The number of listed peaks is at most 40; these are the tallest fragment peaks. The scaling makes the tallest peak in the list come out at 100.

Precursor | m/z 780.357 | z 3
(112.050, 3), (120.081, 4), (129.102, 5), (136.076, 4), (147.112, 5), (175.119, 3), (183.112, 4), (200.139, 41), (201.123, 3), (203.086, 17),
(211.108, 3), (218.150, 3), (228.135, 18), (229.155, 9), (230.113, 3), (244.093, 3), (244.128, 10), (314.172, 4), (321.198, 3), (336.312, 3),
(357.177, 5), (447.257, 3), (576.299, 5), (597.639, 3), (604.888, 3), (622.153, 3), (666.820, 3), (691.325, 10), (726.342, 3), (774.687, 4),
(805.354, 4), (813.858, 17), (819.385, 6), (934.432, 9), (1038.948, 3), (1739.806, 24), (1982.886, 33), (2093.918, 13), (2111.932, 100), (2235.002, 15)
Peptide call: NLEDQLAETQDQLQDETQAK with a sodium ion in place of a proton (+21.982 Da); the site is not settled
Est. probability: 90%
Could also be: none close
Taxon: Exaiptasia diaphana | Observed mass: 2338.049 Da
Peaks accounted for: 129.102 -> y(1)-H2O, 147.112 -> y(1), 200.139 -> a(2), 201.123 -> y(2)-NH3, 211.108 -> b(2)-NH3, 218.150 -> y(2), 228.135 -> b(2), 230.113 -> int TQ, 244.093 -> int DQ, 357.177 -> b(3), 447.257 -> y(4), 576.299 -> y(5), 691.325 -> y(6), 774.687 -> precursor-NH3^3+, 805.354 -> y(14)-NH3^2+, 813.858 -> y(14)^2+, 819.385 -> y(7), 934.432 -> y(16)^2+, 1739.806 -> y(15), 1982.886 -> y(17), 2093.918 -> y(18)-H2O, 2111.932 -> y(18)

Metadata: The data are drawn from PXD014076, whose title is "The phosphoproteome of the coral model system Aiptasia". Source organism: Exaiptasia diaphana. The protein sample was treated with trypsin for digestion. Fragments with a clear isotope pattern were recalculated as singly charged ions.